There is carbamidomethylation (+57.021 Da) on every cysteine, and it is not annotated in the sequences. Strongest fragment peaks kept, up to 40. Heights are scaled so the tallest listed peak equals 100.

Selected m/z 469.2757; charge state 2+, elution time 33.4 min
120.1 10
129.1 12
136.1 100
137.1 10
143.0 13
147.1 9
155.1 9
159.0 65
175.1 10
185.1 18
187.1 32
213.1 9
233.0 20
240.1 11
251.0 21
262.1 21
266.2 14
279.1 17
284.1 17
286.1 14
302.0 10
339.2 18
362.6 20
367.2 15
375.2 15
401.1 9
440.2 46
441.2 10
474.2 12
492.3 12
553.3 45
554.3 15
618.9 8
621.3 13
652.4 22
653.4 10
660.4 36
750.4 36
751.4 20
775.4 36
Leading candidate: EGVVLGVEK[Label:13C(6)15N(2)], 99%
Formula: C35[13C]6H72N8[15N]2O14
Theoretical neutral mass: 936.5371 Da
Precursor error: -0.3 ppm
Bonds covered: 6 of 8
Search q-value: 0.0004
Species: Saccharomyces cerevisiae
Residues whose order the peaks leave open: E1-G2, G6-V7
Peak annotations: a2 (159.0) | y4 (440.2) | y5 (553.3) | b2 (187.1) | y6 (652.4) | y2 (284.1) | y5 isotope (554.3) | b4-H2O (367.2) | b3 (286.1) | y2-H2O (266.2) | y6 isotope (653.4) | y4 isotope (441.2) | y1 (155.1)

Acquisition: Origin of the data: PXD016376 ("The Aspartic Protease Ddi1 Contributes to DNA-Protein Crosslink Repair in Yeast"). The sample is from Saccharomyces cerevisiae. The sample: material: chromatin fraction. Protein cleavage by trypsin. The instrument was Orbitrap Fusion, and the fragmentation method was HCD. Fragment masses are of low resolution, good to about 0.5 m/z.